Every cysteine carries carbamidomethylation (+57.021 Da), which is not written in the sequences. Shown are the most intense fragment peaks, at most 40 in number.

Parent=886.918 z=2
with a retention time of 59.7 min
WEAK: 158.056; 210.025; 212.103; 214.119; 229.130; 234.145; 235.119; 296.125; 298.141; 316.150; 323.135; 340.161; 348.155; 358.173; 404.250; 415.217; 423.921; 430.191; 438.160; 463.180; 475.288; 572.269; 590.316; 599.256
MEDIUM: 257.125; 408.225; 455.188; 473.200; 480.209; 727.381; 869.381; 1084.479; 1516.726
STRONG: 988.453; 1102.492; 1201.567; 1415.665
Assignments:
- 158.06: b1
- 214.12: internal-VN
- 229.13: a2
- 234.15: y2
- 257.13: b2
- 298.14: internal-VTD-H2O
- 316.15: internal-VTD
- 340.16: b3-H2O
- 358.17: b3
- 404.25: y4
- 415.22: internal-VTDV
- 455.19: b4-H2O
- 473.20: b4
- 475.29: y5
- 572.27: b5
- 590.32: y6
- 727.38: y7
- 988.45: y9
- 1084.48: y10-H2O
- 1102.49: y10
- 1201.57: y11
- 1415.67: y13
Call: (+43.01)-NVTDVVNTCHDAGISK
Confidence: very likely, 90%
Other contenders: n/a
Bond coverage: 12 of 15
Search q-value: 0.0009
From protein: RNA-splicing ligase RtcB homolog (RTCB, Q9Y3I0)
Location: 477-492
Species: Homo sapiens

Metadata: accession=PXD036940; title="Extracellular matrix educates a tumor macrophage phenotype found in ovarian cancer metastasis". Species of origin: Homo sapiens. Decellularized tissue sections; ECM enriched, solubilized in 8 M urea, reduced, alkylated, Lys-C and trypsin digested; label-free nanoUPLC-MS/MS (Orbitrap), Mascot search. The peptides come from proteins digested with trypsin. The measurements were made on Q Exactive.